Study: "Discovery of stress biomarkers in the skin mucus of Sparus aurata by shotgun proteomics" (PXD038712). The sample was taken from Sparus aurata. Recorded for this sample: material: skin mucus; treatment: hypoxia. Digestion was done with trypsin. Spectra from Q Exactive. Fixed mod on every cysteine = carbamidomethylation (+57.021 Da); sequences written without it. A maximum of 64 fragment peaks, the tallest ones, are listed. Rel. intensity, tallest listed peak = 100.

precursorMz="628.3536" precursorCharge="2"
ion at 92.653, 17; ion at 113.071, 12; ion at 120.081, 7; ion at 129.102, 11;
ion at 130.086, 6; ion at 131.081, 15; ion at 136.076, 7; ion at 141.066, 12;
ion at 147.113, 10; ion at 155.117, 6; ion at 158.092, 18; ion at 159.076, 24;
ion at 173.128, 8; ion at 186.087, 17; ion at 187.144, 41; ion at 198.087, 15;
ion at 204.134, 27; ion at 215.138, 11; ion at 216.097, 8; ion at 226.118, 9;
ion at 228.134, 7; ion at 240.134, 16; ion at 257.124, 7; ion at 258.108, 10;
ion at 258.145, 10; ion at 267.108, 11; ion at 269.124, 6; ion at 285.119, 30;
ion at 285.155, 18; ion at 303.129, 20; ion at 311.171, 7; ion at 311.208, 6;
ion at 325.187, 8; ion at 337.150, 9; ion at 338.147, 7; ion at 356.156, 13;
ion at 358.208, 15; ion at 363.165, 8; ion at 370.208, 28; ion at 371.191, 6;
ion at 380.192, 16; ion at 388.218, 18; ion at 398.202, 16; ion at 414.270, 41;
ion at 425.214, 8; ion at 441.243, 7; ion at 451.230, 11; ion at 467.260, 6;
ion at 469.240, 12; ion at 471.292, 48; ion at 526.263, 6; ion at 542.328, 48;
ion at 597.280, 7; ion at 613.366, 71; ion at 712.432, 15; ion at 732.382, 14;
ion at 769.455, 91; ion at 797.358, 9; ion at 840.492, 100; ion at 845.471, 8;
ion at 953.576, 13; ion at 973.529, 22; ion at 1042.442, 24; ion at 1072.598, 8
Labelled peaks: 129.10: y1-H2O, 130.09: y1-NH3, 131.08: a2, 141.07: b2-H2O, 147.11: y1, 159.08: b2, 198.09: b3-H2O, 204.13: y2, 216.10: b3, 226.12: internal AGP, 228.13: internal AGV, 240.13: internal GSI-H2O, 258.15: internal GSI, 285.12: b4-H2O, 303.13: b4, 325.19: internal GPLG, 398.20: b5-H2O, 414.27: y4, 469.24: b6-H2O, 471.29: y5, 526.26: b7-H2O, 542.33: y6, 613.37: y7, 712.43: y8, 769.46: y9, 840.49: y10, 953.58: y11
Likeliest peptide: GTGSIAGVAAGPLGK
Confidence: firm
Calculated mass: 1254.6932 Da
Precursor mass error: -0.4 ppm
Measured neutral mass: 1254.693 Da